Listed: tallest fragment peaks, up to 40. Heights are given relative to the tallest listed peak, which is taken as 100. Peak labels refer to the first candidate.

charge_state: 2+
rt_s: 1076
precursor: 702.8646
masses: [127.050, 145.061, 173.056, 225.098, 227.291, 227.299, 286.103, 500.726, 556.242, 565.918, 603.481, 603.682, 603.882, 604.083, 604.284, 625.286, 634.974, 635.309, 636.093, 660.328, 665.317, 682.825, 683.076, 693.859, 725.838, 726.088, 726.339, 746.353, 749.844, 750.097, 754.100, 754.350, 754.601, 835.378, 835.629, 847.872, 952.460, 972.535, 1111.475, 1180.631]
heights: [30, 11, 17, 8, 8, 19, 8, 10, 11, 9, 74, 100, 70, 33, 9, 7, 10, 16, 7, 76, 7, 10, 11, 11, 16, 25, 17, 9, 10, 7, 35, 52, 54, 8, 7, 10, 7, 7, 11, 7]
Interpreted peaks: 225.098 (b2), 693.859 (prec-H2O 2+), 972.535 (y10), 1180.631 (y12)
Best candidate: HSHAGELEALGGVK - 0.30
Neutral mass: 1403.715 Da

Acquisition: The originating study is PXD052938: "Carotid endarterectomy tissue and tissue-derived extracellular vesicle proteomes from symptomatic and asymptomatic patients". Species sampled: Homo sapiens. The protein sample was treated with trypsin for digestion. These are HCD spectra acquired on Orbitrap Exploris 480.